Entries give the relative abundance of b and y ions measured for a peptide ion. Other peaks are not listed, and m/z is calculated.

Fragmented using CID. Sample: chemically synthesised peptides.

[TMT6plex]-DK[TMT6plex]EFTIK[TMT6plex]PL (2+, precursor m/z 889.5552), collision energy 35
mz 345.197 abund 6 = b1
mz 474.310 abund 1 = y6 2+
mz 586.413 abund 6 = y3
mz 596.853 abund 1 = b6 2+
mz 699.497 abund 3 = y4
mz 702.455 abund 4 = b2
mz 717.460 abund 48 = y8 2+
mz 775.482 abund 100 = b7 2+
mz 800.544 abund 5 = y5
mz 824.008 abund 12 = b8 2+
mz 831.498 abund 8 = b3
mz 947.613 abund 5 = y6
mz 978.566 abund 4 = b4
mz 1076.655 abund 2 = y7
mz 1079.614 abund 5 = b5
mz 1192.698 abund 10 = b6
mz 1433.913 abund 3 = y8
mz 1549.956 abund 3 = b7

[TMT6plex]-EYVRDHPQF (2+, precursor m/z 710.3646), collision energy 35
mz 294.145 abund 3 = y2
mz 359.213 abund 11 = b1
mz 389.226 abund 2 = b4 2+
mz 391.198 abund 30 = y3
mz 446.740 abund 18 = b5 2+
mz 515.269 abund 20 = b6 2+
mz 522.276 abund 8 = b2
mz 528.257 abund 18 = y4
mz 563.796 abund 13 = b7 2+
mz 621.345 abund 8 = b3
mz 627.825 abund 51 = b8 2+
mz 643.283 abund 4 = y5
mz 777.446 abund 9 = b4
mz 799.385 abund 4 = y6
mz 892.473 abund 100 = b5
mz 898.453 abund 6 = y7
mz 1029.531 abund 47 = b6
mz 1061.516 abund 16 = y8

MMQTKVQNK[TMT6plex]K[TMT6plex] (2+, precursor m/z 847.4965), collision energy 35
mz 360.183 abund 5 = b6 2+
mz 376.276 abund 100 = y1
mz 492.194 abund 4 = b4
mz 620.289 abund 42 = b5
mz 652.427 abund 14 = y7 2+
mz 659.862 abund 2 = b9 2+
mz 716.456 abund 2 = y8 2+
mz 719.358 abund 63 = b6
mz 733.534 abund 88 = y2
mz 961.459 abund 3 = b8
mz 975.635 abund 59 = y4
mz 1074.703 abund 37 = y5
mz 1202.798 abund 2 = y6
mz 1318.717 abund 95 = b9